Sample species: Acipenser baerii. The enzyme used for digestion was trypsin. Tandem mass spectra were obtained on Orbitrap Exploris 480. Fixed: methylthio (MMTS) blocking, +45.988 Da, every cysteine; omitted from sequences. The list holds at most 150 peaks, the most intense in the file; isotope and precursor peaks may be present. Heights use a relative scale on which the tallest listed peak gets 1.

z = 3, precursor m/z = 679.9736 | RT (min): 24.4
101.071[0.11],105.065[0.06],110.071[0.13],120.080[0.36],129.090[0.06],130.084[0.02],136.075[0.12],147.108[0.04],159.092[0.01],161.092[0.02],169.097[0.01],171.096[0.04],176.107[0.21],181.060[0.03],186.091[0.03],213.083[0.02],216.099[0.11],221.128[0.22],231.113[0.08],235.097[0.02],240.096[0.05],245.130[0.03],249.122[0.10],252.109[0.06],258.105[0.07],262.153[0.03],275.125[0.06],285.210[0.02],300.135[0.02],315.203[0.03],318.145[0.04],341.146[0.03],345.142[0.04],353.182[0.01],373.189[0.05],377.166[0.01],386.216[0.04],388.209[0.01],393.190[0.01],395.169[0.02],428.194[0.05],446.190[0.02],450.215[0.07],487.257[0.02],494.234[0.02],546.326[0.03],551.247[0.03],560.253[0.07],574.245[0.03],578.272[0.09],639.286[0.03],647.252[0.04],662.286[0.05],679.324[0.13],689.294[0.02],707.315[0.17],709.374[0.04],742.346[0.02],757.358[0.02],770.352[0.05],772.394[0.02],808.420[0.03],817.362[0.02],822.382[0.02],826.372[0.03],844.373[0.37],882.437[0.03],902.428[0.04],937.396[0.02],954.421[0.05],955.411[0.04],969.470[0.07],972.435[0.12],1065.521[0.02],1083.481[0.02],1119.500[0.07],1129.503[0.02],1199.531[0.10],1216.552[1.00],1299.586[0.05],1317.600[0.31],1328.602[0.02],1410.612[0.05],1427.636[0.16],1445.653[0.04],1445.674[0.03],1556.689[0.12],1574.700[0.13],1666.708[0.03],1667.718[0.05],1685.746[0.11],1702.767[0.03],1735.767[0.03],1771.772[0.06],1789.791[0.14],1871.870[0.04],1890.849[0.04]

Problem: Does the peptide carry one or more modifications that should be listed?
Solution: No, nothing to report.

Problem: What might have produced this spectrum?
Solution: FTSQEQTPFQHEQGMSR
Confidence: very high, 99%

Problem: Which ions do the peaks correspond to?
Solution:
  262.153 y2
  393.190 y3
  450.215 y4
  578.272 y5
  707.315 y6
  844.373 y7
  972.435 y8
  1119.500 y9
  560.253 y9^2+
  1216.552 y10
  1317.600 y11
  1445.653 y12
  1574.700 y13
  1702.767 y14
  1789.791 y15
  1890.849 y16
  249.122 b2
  689.294 y6-H2O
  826.372 y7-H2O
  954.421 y8-H2O
  955.411 y8-NH3
  551.247 y9-H2O^2+
  1199.531 y10-NH3
  1299.586 y11-H2O
  1427.636 y12-H2O
  1556.689 y13-H2O
  1685.746 y14-NH3
  1771.772 y15-H2O
  231.113 b2-H2O
  318.145 b3-H2O
  221.128 a2
  216.099 int SQ
  245.130 int PF
  345.142 int SQE
  373.189 int PFQ
  395.169 int QHE
  446.190 int TSQE
  639.286 int PFQHE
  101.071 imm Q
  110.071 imm H
  120.080 imm F

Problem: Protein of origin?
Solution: Guanylate cyclase (EOD39_8564, A0A662YZ26, Acipenser ruthenus), residues 2186 to 2202 (shared; other genes: 1).